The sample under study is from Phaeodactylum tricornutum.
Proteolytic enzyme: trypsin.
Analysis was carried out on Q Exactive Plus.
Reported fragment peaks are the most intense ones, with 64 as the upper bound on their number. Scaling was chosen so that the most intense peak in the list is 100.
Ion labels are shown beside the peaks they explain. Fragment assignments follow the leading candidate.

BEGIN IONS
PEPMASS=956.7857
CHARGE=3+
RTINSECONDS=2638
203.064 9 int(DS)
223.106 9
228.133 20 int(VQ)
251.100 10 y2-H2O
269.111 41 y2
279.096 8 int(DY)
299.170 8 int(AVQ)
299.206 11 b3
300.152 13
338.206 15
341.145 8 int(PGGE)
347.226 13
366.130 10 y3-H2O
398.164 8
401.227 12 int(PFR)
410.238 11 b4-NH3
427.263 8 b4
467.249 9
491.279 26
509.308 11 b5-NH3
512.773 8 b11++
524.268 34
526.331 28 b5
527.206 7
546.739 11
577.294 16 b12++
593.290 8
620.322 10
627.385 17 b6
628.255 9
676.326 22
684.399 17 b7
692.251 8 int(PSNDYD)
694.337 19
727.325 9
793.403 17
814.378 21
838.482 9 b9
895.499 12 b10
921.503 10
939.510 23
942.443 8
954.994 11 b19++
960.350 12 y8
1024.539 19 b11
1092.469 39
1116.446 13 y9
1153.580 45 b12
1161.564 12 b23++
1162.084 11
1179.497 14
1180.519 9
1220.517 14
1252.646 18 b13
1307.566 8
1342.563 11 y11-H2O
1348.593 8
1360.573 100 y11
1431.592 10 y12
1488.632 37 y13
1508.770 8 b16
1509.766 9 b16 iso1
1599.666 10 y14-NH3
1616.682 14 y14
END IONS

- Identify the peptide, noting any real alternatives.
  KAVQVTGPGGEEVQGAPFRPSNDYDSY
Reliability: 0.99